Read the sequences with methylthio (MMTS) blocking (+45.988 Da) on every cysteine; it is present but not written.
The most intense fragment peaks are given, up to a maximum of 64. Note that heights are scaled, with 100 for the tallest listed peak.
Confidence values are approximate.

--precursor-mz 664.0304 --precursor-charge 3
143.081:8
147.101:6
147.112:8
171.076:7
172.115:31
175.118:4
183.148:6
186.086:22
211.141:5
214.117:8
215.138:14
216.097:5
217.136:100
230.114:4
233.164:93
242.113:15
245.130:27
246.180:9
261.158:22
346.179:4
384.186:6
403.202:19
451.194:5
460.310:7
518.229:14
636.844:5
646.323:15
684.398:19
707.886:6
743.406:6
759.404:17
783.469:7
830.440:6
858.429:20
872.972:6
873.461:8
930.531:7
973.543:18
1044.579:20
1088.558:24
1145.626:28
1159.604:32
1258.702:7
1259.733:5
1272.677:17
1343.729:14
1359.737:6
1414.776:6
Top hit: FIANANTLTNFVSHTIVK
Probability: 99%
Lower-ranked matches: none in contention
Modifications: none
Cleavages seen: 11 of 17
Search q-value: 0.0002
From protein: Cell division control protein 25 (CDC25, P04821)
Position in protein: 1350-1367
Order not fixed by the main ion series: F1-I2, A3-N6, S13-H14, T15-I16
Ions assigned:
147.11,y1
246.18,y2
460.31,y4
684.40,y6
783.47,y7
930.53,y8
1044.58,y9
1145.63,y10
1258.70,y11
1359.74,y12
261.16,b2
233.16,a2

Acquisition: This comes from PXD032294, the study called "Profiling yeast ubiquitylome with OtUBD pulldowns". Sample from Saccharomyces cerevisiae. The digest was prepared with trypsin. Instrument: Q Exactive.